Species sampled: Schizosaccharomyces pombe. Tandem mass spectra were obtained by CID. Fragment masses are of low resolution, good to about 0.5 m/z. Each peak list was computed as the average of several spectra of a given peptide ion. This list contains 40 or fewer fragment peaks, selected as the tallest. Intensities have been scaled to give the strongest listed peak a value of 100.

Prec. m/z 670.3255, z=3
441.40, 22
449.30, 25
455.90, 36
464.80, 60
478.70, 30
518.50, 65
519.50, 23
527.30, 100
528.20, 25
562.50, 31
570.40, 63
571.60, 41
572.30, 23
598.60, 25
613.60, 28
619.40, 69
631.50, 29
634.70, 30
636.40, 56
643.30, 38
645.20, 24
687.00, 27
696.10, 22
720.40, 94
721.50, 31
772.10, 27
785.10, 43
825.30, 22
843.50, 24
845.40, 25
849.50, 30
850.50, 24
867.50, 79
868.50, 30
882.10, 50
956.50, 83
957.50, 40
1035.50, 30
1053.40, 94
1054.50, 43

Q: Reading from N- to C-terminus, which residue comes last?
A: Lysine, K.

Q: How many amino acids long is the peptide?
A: The peptide is 19 residues long.

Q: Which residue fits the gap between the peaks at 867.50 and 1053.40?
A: Subtraction gives 185.90, which matches the residue mass of tryptophan (W) (186.08).

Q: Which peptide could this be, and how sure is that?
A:
#1 FVGHPGM[Oxidation]TIWM[Oxidation]TGLSASGK	0.99

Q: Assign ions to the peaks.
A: 441.40 b4 | 449.30 y5 | 478.70 b9++ | 527.30 y10++ | 562.50 y6 | 619.40 y7 | 634.70 y12++ | 645.20 b11++ | 687.00 b12-H2O++ | 696.10 b12++ | 720.40 y8 | 721.50 y8 isotope | 772.10 b14-H2O++ | 785.10 y15++ | 843.50 b8 | 849.50 y9-H2O | 867.50 y9 | 868.50 y9 isotope | 882.10 y17++ | 956.50 b9 | 957.50 b9 isotope | 1035.50 y10-H2O | 1053.40 y10 | 1054.50 y10 isotope

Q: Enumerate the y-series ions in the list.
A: y5, y6, y7, y8, y9, y10, y12, y15 and y17.

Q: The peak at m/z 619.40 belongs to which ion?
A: m/z 619.40 = y7; the last 7 residues (GLSASGK), charge 1+.

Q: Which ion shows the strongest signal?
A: What appears at m/z 527.30 is y10++, namely the last 10 residues (WMTGLSASGK), charge 2+.